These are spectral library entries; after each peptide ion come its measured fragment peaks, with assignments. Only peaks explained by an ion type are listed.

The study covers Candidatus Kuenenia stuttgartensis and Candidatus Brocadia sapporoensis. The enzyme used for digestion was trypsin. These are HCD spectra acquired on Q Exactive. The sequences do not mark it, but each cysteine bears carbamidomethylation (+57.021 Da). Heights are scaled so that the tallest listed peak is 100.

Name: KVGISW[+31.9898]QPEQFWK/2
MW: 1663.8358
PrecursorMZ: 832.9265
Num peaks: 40
120.081 24 immonium F
129.103 100 y1-H2O
130.087 17 y1-NH3
143.118 7 int GI-CO
147.113 22 y1
159.092 34 immonium W
171.113 9 int GI
200.177 6 a2
201.125 12 int IS
210.161 5 b2-H2O
211.145 6 b2-NH3
226.119 4 int QP
227.102 8 int PE
228.171 6 b2
258.108 4 int EQ
258.147 4 int GIS
285.194 5 b3
288.100 5 int SW[+31.9898]-H2O
306.109 8 int SW[+31.9898]
316.167 5 y2-NH3
333.193 30 y2
334.156 5 int FW
355.162 25 int QPE
370.282 15 a4
398.280 8 b4
434.170 6 int SW[+31.9898]Q
480.265 13 y3
485.311 4 b5
502.232 12 int PEQF
608.323 9 y4
685.369 5 b6-H2O
703.383 14 b6
813.430 4 b7-H2O
944.467 6 y7-H2O
945.453 19 y7-NH3
962.479 7 y7
1185.599 4 b10
1267.582 10 y9
1332.665 5 b11
1437.683 7 y11
Assignment confidence: 0.90

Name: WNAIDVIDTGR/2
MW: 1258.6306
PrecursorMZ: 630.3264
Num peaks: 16
87.056 10 immonium N
112.088 9 immonium R-NH3
158.093 12 y1-NH3
159.092 100 immonium W
175.120 72 y1
284.104 42 b2-NH3
301.130 33 b2
333.189 52 y3
355.140 11 b3-NH3
372.167 23 b3
561.303 21 y5
660.371 32 y6
775.399 40 y7
888.491 13 y8
959.526 23 y9
1073.568 12 y10
Assignment confidence: 0.99